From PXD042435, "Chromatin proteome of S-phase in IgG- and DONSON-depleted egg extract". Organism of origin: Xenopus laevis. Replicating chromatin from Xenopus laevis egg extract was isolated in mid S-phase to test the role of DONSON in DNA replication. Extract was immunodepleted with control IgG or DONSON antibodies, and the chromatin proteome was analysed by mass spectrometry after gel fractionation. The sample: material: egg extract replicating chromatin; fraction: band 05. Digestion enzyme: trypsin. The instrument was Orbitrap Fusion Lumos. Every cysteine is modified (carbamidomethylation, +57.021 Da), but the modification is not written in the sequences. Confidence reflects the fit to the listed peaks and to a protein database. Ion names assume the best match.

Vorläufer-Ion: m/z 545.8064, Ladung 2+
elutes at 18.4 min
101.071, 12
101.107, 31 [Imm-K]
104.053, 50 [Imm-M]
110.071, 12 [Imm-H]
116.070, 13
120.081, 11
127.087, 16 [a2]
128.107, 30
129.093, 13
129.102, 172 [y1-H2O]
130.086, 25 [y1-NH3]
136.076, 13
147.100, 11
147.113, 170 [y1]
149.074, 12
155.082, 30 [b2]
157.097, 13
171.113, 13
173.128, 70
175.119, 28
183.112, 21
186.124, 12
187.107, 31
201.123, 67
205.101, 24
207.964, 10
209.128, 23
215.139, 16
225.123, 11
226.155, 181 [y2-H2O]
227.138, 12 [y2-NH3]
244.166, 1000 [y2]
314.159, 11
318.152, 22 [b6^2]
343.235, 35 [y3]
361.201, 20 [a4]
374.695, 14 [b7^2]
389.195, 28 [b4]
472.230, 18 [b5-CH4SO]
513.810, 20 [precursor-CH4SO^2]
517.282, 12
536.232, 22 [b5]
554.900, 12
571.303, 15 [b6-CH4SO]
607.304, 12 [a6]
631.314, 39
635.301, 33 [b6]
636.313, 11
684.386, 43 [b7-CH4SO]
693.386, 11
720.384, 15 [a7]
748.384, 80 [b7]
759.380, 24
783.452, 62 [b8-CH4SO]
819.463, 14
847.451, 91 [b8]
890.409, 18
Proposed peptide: PGPHM[+15.9949]VLVPK
Probability: 99%
Next best: none
PTMs: oxidation on M5
Monoisotopic mass: 1089.6005 Da
Precursor error: -2.1 ppm
Neutral mass: 1089.598 Da
Order taken from the database: P1-G2, P3-H4